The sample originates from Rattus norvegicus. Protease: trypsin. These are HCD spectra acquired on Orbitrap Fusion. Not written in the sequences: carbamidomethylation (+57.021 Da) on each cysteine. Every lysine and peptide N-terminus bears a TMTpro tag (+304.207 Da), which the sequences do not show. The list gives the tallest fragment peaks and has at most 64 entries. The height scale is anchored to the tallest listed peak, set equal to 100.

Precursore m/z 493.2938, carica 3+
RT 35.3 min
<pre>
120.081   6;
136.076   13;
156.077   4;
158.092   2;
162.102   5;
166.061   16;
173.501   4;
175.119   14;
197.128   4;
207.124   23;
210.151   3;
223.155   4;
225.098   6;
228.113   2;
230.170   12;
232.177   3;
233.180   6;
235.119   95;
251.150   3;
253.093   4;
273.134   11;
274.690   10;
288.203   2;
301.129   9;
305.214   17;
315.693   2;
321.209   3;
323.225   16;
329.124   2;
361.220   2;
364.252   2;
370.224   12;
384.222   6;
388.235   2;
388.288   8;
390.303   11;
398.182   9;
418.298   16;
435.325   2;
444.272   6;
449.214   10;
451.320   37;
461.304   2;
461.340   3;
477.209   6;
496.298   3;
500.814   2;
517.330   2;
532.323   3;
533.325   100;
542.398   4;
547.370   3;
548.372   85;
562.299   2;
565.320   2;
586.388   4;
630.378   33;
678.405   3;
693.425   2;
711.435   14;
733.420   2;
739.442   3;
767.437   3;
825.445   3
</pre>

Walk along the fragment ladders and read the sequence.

From precursor m/z 493.2938 and charge 3+, the neutral mass comes to 1476.860 Da.

We read the y series from the C-terminus, starting from water plus a proton (19.018):
y1 451.320: +432.302 = K(+304.21)
y2 548.372: +97.052 = P
y3 711.435: +163.063 = Y
Delta (MH+ - last y): 766.43 = unidentified residues

b ions: N-terminus first, starting mass one proton (1.007):
b1 418.298: +417.291 = L/I with the terminal +304.21
b2 533.325: +115.027 = D
b3 630.378: +97.053 = P
b4 767.437: +137.059 = H
From the final b ion to the full peptide (MH+, water subtracted): 692.42 = unidentified residues

Peptide: LDPHYPK | calculated mass: 1476.859 Da. Caveat: nothing in these steps tells L from I.

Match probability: 0.99
Peak labels:
- 136.076: immonium Y
- 207.124: int(PH-CO)
- 235.119: int(PH)
- 273.134: int(HY-CO)
- 274.690: y2^2
- 301.129: int(HY)
- 305.214: intact tag
- 384.222: b4^2
- 390.303: a1
- 398.182: int(PHY)
- 418.298: b1
- 451.320: y1
- 533.325: b2
- 548.372: y2
- 630.378: b3
- 693.425: y3-H2O
- 711.435: y3
- 739.442: a4
- 767.437: b4